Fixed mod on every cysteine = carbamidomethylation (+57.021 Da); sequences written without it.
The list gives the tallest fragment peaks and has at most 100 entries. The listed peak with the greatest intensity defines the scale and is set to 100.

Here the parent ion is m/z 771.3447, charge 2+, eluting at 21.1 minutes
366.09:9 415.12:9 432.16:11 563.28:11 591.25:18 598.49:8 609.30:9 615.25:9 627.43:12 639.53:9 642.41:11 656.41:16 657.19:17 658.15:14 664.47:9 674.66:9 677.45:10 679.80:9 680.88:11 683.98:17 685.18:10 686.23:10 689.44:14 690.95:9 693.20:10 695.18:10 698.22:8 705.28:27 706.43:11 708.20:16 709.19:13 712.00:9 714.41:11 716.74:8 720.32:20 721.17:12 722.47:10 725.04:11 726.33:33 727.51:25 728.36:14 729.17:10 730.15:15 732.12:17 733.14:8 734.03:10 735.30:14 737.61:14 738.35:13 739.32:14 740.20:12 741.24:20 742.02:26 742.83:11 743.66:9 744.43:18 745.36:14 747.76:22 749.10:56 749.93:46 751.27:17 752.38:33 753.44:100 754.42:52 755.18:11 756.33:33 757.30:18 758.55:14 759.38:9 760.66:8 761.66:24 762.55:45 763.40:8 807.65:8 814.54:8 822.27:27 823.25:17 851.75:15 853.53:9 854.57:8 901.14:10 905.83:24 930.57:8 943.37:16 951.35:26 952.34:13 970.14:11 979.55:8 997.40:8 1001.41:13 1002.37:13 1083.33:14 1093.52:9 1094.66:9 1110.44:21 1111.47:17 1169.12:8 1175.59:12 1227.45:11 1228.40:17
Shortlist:
- TGRFEEASTMPCR 90%
Calculated monoisotopic mass: 1540.6762 Da; Bond coverage: 6 of 12; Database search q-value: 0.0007; Taxon: Mus musculus
Matched peaks:
432.16,y3
751.27,y6
822.27,y7
951.35,y8
1227.45,y10
591.25,b5
720.32,b6
979.55,b9
1110.44,b10
415.12,y3-17
563.28,y4 or a5
762.55,precursor-18^2
721.17,b6 iso1
823.25,y7 iso1
952.34,y8 iso1
1111.47,b10 iso1

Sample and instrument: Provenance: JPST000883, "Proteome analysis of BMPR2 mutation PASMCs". organism=Mus musculus. Recorded for this sample: material: pulmonary artery smooth muscle cells; genotype: BMPR2 mutant, PERK conditional knockout; treatment: hypoxia. Enzyme: trypsin. The instrument was Orbitrap Fusion ETD. MS2 resolution: low (0.5 m/z tolerance).